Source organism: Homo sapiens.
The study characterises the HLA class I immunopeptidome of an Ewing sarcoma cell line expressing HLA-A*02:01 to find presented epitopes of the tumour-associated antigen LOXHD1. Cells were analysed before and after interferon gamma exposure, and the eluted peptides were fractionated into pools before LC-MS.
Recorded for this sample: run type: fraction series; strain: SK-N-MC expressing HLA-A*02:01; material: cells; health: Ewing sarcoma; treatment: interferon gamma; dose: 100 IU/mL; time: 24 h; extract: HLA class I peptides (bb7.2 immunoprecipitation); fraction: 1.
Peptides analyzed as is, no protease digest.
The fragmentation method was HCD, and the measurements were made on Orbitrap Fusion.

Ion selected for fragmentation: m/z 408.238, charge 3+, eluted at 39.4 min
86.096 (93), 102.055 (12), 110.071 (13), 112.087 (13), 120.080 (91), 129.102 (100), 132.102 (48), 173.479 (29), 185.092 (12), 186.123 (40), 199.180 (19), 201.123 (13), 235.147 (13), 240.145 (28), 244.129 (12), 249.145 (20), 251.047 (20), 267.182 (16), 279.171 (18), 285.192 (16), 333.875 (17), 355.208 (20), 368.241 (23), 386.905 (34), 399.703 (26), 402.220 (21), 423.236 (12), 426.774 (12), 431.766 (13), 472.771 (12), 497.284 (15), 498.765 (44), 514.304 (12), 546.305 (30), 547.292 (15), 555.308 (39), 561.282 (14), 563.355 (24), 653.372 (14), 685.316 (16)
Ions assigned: 132.102 (y1), 279.171 (y2), 563.355 (y5), 561.282 (b4), 423.236 (b7(2+)), 472.771 (b8(2+)), 546.305 (b9(2+)), 240.145 (b2-64), 368.241 (b3-64), 497.284 (b4-64), 653.372 (b6-64), 386.905 (prec-64(3+)), 285.192 (int. VGK), 86.096 (Imm-L/I), 102.055 (Imm-E), 112.087 (Imm-R-17), 120.080 (Imm-F)
Putative IDs:
1. RM[Oxidation]KEVGKVFL (confidence 99%)
Mods: oxidation on M2
Theoretical neutral mass: 1221.6904 Da
Share of listed intensity explained: 48%
Backbone bonds with an ion: 5 of 9
Precursor neutral mass: 1221.692 Da
Order taken from the database: R1-E4, G6-K7